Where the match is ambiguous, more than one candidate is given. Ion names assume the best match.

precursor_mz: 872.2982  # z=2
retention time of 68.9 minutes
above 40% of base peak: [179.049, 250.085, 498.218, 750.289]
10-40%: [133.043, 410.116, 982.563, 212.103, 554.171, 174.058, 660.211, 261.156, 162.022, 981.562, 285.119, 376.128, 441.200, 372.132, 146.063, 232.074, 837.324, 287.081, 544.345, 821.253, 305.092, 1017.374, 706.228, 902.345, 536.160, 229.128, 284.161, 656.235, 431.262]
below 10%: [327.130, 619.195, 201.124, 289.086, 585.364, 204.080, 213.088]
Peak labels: y1 (179.049) | y2 (250.085) | y3 (410.116) | y5 (554.171) | y7 (750.289) | y8 (837.324) | b1 (174.058) | b2 (289.086) | b5 (660.211) | y2-H2O (232.074) | y5-H2O (536.160) | a1 (146.063) | int. PN (212.103) | int. DP (213.088) | int. SPV (284.161) | int. GSC[Carbamidomethyl]-H2O (287.081) | int. GSC[Carbamidomethyl] (305.092) | int. DPN (327.130) | int. PNC[Carbamidomethyl] (372.132) | int. GSC[Carbamidomethyl]A (376.128) | int. PNC[Carbamidomethyl]SC[Carbamidomethyl] (619.195) | int. PNC[Carbamidomethyl]SC[Carbamidomethyl]S (706.228) | imm C(cam) (133.043)
Match: [Acetyl]-MDPNC[Carbamidomethyl]SC[Carbamidomethyl]SPVGSC[Carbamidomethyl]AC[Carbamidomethyl] - confident
Elemental formula: C64H102N20O27S5
Error: -0.5 ppm
Intensity explained: 66%
Protein's organism: Homo sapiens
Precursor neutral mass: 1742.582 Da

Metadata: Organism(s): Homo sapiens. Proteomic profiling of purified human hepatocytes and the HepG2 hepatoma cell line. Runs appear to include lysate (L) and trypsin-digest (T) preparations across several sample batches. Experimental condition: method: Q Exactive, LC-MS/MS. Spectra were acquired by HCD fragmentation.